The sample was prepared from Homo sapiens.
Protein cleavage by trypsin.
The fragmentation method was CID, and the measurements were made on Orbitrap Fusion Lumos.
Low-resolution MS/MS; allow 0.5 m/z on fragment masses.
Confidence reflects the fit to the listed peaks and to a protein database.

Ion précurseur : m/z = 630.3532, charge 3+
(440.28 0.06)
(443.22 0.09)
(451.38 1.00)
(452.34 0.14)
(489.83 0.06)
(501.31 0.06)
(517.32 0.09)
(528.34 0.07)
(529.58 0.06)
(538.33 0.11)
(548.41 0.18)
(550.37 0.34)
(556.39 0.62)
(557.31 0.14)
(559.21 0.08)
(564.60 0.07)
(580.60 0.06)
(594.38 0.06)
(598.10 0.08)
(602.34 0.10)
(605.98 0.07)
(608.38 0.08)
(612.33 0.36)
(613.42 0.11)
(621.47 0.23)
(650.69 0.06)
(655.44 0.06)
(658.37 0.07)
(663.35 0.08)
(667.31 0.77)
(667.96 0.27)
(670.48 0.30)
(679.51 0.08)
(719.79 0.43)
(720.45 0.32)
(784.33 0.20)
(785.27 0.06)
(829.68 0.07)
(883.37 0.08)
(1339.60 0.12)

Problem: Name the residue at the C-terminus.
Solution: Lysine, i.e. K.

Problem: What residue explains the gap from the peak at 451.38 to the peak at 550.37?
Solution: Delta = 98.99; match: valine (V) (residue mass 99.07).

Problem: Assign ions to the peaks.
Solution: 451.38 y1, 667.31 y9²⁺, 556.39 b5, 719.79 b13²⁺, 550.37 y2, 670.48 b12²⁺, 557.31 b5 13C, 452.34 y1 13C, 1339.60 b12, 538.33 b5-H2O, 443.22 b4, 679.51 y3, 658.37 y9-H2O²⁺, 528.34 a5, 605.98 b11²⁺, 440.28 y5²⁺, 489.83 y6²⁺

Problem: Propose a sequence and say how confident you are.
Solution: LSELLPEEVEAEVK[+304.2071]
Estimated confidence: confident

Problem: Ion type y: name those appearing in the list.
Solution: y1, y2, y3, y5, y6 and y9.